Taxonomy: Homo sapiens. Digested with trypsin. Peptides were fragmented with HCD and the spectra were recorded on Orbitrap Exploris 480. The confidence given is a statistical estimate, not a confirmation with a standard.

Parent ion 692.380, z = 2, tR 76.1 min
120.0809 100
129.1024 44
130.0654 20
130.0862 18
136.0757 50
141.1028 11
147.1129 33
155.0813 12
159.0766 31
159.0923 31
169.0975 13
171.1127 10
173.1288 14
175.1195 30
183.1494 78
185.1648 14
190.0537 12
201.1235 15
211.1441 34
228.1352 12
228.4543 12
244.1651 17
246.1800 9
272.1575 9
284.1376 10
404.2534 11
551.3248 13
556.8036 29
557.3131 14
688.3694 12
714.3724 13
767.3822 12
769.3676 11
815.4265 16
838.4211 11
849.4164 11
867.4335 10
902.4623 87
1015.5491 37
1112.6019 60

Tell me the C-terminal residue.
K (lysine).

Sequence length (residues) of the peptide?
13 residues.

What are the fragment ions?
immonium F at 120.0809, y1-H2O at 129.1024, y1-NH3 at 130.0862, immonium Y at 136.0757, y1 at 147.1129, b2 at 159.0766, internal-GL at 171.1127, internal-LS-CO at 173.1288, internal-LP-CO at 183.1494, internal-LS at 201.1235, internal-LP at 211.1441, a3 at 244.1651, y2 at 246.1800, b3 at 272.1575, y4 at 404.2534, y5 at 551.3248, y10++ at 556.8036, y6 at 714.3724, y7 at 815.4265, y8 at 902.4623, y9 at 1015.5491, y10 at 1112.6019

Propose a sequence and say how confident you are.
TGLPLSTYFSAVK (confident)

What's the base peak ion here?
At m/z 120.0809 the ion is immonium F, which denotes the immonium ion of phenylalanine.

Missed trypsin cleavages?
There are none.

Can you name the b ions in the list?
b2 and b3.